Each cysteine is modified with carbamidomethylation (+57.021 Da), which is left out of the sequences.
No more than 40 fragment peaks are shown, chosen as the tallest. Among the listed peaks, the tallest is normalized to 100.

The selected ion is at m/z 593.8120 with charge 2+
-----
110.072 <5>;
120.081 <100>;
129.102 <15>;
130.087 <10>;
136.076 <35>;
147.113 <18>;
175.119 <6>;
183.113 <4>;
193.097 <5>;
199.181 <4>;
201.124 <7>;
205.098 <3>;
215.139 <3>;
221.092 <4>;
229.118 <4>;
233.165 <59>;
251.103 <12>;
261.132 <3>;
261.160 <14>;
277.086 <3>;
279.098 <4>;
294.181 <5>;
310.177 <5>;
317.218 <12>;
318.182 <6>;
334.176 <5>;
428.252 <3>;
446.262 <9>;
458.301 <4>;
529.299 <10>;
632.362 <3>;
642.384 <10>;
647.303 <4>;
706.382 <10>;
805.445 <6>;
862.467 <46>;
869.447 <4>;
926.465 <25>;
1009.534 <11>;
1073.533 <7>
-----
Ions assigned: 147.113 is y1 | 317.218 is y3 | 446.262 is y4 | 706.382 is y6 | 869.447 is y7 | 926.465 is y8 | 1073.533 is y9 | 261.160 is b2 | 318.182 is b3 | 129.102 is y1-H2O | 130.087 is y1-NH3 | 428.252 is y4-H2O | 529.299 is y5-CH4SO | 642.384 is y6-CH4SO | 805.445 is y7-CH4SO | 862.467 is y8-CH4SO | 1009.534 is y9-CH4SO | 233.165 is a2 | 193.097 is internal GY-CO | 205.098 is internal FG | 221.092 is internal GY | 277.086 is internal M[Oxidation]E | 334.176 is internal GYL | 120.081 is imm F | 136.076 is imm Y
Best hit: LFGYLM[Oxidation]EGLK
Probability: 99%
Mods: oxidation on M6
Elemental formula: C56H87N11O15S
Bonds covered: 7 of 9
Neutral mass: 1185.609 Da

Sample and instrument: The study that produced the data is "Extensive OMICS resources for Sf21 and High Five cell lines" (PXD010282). Species listed for the study: Spodoptera frugiperda and Trichoplusia ni. Sample conditions: strain: Sf21; material: cells; extract: tryptic peptides, high pH reversed-phase prefractionated; method: MaxQuant Andromeda peak list, HCD FTMS. Peptides were generated by digestion with trypsin. Fragment peaks have been charge-reduced to 1+ wherever their charge could be determined.